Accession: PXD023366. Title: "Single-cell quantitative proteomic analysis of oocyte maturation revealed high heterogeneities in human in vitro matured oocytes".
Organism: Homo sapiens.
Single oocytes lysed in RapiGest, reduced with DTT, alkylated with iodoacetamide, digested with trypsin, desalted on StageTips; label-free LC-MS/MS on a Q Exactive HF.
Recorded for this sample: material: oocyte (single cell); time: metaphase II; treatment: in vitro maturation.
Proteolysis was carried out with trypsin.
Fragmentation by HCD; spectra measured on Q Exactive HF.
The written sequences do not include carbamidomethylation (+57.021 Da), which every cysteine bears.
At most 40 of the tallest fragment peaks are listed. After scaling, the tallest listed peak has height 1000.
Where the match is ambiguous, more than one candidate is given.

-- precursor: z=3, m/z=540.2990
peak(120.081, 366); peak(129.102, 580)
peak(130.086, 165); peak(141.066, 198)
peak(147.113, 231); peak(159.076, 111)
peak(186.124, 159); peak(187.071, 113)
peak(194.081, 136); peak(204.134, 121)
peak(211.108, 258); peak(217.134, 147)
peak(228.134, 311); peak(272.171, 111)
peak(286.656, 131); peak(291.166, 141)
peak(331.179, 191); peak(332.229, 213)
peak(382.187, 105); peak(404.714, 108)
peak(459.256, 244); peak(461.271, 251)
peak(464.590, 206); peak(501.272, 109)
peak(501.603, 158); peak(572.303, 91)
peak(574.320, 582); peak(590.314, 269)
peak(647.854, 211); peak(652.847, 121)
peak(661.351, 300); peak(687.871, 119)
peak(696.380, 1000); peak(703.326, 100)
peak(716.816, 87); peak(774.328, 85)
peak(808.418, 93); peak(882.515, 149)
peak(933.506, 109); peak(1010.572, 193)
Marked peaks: F immonium (120.081), y1-H2O (129.102), y1-NH3 (130.086), internal-AS-H2O (141.066), y1 (147.113), internal-AS (159.076), y2-H2O (186.124), y2 (204.134), b2-NH3 (211.108), b2 (228.134), y3 (291.166), internal-PFH (382.187), y5 (459.256), y13^3 (464.590), b10-NH3^2 (572.303), y11^2 (574.320), y12^2 (647.854), y13-NH3^2 (687.871), y13^2 (696.380), y9 (882.515), y10 (1010.572)
Peptide matches:
1. VQPFHQGRPLPASGK	almost certain, 99%
Mods: none
Molecular formula: C73H115N23O19
Precursor error: +0.7 ppm
Share of listed intensity explained: 66%
Cleavages seen: 9 of 14
Source protein: Actin-like protein 8 (ACTL8, Q9H568)
Location: 157-171
Taxon: Homo sapiens
Neutral mass: 1617.875 Da
Stretches of unproven order: V1-Q2, G7-L10, P11-A12